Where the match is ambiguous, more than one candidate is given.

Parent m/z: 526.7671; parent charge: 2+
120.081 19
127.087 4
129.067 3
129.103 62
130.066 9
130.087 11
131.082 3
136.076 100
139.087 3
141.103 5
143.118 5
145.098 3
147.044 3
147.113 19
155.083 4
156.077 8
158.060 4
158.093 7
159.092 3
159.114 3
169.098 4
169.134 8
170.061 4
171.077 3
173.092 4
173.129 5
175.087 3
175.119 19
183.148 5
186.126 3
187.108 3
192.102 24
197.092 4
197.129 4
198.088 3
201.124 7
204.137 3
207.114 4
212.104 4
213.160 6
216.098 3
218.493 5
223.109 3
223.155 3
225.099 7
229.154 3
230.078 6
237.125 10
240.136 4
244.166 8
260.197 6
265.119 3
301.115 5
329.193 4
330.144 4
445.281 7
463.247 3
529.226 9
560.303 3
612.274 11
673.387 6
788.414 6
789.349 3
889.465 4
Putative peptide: YTDLDNAIK (high)
Mods: none
Chemical formula: C46H73N11O17
Calculated mass: 1051.5186 Da
Error: +1.0 ppm
Share of listed intensity explained: 46%
Cleavages seen: 7 of 8
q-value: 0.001
Peak annotations: 136.076 -> immonium Y | 129.103 -> y1-18 | 147.113 -> y1 | 130.087 -> y1-17 | 237.125 -> a2 | 445.281 -> y4 | 788.414 -> y7 | 260.197 -> y2 | 673.387 -> y6 | 301.115 -> int. DNA | 889.465 -> y8 | 265.119 -> b2 | 560.303 -> y5

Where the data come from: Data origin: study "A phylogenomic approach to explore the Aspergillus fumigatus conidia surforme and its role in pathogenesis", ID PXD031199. Conditions of this sample: material: conidial surface peptides (trypsin shaving); medium: potato dextrose agar. The digesting enzyme was trypsin. The experiment used Q Exactive HF as its mass spectrometer.